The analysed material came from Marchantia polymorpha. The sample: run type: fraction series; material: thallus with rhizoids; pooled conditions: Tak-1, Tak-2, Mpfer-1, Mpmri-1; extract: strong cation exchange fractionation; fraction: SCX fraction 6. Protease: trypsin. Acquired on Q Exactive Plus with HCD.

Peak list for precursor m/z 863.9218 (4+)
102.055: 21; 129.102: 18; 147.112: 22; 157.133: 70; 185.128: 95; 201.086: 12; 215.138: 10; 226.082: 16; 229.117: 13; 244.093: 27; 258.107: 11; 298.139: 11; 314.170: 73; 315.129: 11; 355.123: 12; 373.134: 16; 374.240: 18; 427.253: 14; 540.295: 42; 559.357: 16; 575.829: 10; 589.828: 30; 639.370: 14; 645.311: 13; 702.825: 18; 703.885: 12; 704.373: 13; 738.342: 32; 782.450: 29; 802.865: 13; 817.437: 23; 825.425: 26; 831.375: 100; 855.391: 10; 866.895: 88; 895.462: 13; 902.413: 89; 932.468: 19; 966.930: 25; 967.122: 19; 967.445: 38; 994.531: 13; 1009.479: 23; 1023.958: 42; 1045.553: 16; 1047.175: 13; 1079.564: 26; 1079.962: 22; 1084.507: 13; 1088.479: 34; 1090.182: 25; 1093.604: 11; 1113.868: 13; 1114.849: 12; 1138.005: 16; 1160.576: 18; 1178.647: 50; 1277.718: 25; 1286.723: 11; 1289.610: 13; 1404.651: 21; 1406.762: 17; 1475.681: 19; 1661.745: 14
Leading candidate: LAEIQARPEAVVENEAAGEADEDLDEEGKNIK
ID confidence: very high, 99%
Modified residues: none | Theoretical neutral mass: 3451.6591 Da | Precursor error: -0.3 ppm | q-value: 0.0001 | Measured neutral mass: 3451.658 Da | Residues the ladder does not order: Q5-R7, P8-A10, G28-K29, N30-I31
Peak labels:
  831.375 y15^2
  185.128 b2
  902.413 y17^2
  866.895 y16^2
  314.170 b3
  157.133 a2
  1178.647 b11
  1023.958 y19^2
  540.295 b10^2
  1088.479 y20^2
  738.342 y13^2
  589.828 b11^2
  782.450 b7
  244.093 int(EN)
  825.425 b15^2
  1277.718 b12
  966.930 y18^2
  1090.182 y30^3
  1009.479 y28^3
  817.437 y7
  1079.962 y20-17^2
  147.112 y1
  102.055 imm E
  1404.651 y12
  1475.681 y13
  932.468 y8
  1160.576 y10
  702.825 y12^2
  129.102 y1-18
  374.240 y3
  1406.762 b13
  373.134 int(ENE)
  559.357 y5
  1138.005 y21^2
  226.082 int(EN-18)
  1045.553 y9
  1661.745 y15
  427.253 b4
  639.370 b12^2
  1047.175 y29^3
  1113.868 y31^3
  229.117 int(VE)
  645.311 y11^2
  1289.610 y11
  802.865 y14^2
  355.123 int(ENE-18)
  201.086 int(AE)
  703.885 b13^2
  258.107 int(AGE)
  315.129 int(NEA)
  298.139 int(PEA)